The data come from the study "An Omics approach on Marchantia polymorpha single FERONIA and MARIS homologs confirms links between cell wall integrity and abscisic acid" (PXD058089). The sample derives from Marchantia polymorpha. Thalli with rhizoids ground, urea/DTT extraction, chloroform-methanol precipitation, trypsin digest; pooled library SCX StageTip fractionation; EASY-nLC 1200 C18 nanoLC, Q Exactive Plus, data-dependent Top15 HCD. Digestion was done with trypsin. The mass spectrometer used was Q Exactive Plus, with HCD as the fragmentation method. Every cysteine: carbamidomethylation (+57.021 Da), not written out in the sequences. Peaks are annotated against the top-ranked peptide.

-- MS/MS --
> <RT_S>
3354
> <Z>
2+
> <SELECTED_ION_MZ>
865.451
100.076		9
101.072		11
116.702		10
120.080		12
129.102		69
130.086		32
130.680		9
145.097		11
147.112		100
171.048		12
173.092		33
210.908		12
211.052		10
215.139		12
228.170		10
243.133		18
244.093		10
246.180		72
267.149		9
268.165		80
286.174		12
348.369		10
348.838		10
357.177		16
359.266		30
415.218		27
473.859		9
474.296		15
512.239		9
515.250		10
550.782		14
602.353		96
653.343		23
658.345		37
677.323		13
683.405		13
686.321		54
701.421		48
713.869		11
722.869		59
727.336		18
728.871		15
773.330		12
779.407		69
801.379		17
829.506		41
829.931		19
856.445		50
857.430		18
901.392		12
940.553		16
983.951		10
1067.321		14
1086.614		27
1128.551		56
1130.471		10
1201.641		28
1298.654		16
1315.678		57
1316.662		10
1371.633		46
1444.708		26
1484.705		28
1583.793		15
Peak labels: 147.112 is y1 +K | 246.180 is y2 +V | 359.266 is y3 +I | 474.296 is y4 +D | 602.353 is y6 +GA | 701.421 is y7 +V | 829.506 is y8 +K | 1086.614 is y10 +EQ | 1201.641 is y11 +D | 1315.678 is y12 +N | 658.345 is y12^2+ | 1444.708 is y13 +E | 722.869 is y13^2+ | 779.407 is y14^2+ +L | 829.931 is y15^2+ +T | 173.092 is b2 +AT | 286.174 is b3 +L | 415.218 is b4 +E | 773.330 is b7 +NDE | 901.392 is b8 +Q | 515.250 is b9^2+ +K | 1128.551 is b10 +V | 1371.633 is b13 +GAD | 686.321 is b13^2+ | 1484.705 is b14 +I | 1583.793 is b15 +V | 129.102 is y1-H2O | 130.086 is y1-NH3 | 228.170 is y2-H2O | 683.405 is y7-H2O | 940.553 is y9-NH3 | 1298.654 is y12-NH3 | 713.869 is y13-H2O^2+ | 268.165 is b3-H2O | 512.239 is b5-NH3 | 677.323 is b13-H2O^2+ | 145.097 is a2 | 856.445 is prec-H2O^2+ | 215.139 is internal-TL | 243.133 is internal-LE | 244.093 is internal-EN | 357.177 is internal-LEN | 101.072 is Q immonium
ID: ATLENDEQKVGADIVK
Confidence: very high
Also possible: n/a
Matched intensity: 85%
Bond coverage: 14 of 15
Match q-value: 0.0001
Species: Marchantia polymorpha
Measured neutral mass: 1728.887 Da